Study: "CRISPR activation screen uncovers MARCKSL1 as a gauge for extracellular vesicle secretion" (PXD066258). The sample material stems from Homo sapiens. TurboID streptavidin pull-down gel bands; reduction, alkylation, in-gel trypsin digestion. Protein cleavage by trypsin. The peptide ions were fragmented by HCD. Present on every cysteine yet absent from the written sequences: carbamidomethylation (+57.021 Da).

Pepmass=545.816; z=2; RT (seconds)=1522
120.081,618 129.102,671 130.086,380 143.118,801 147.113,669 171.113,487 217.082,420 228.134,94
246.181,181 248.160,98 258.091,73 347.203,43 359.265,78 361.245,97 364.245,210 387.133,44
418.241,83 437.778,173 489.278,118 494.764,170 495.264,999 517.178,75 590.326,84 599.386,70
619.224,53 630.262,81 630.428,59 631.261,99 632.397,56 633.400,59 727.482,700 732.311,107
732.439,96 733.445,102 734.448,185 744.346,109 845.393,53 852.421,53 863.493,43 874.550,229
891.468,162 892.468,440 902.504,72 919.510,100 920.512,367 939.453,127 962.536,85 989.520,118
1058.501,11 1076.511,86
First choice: SEFPIRTLK [0.99]
Modifications: none
Share of listed intensity explained: 41%
Bond coverage: 5 of 8
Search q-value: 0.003
Source protein: Cytoskeleton-associated protein 5 (CKAP5, Q14008)
Organism: Homo sapiens
Measured neutral mass: 1089.617 Da
Residues whose order the peaks leave open: S1-E2, I5-R6, T7-L8
Fragment assignments:
120.081	imm(F)
129.102	y1-H2O
130.086	y1-NH3
147.113	y1
217.082	b2
361.245	y3
364.245	y6 2+
437.778	y7 2+
630.428	y5
727.482	y6
874.550	y7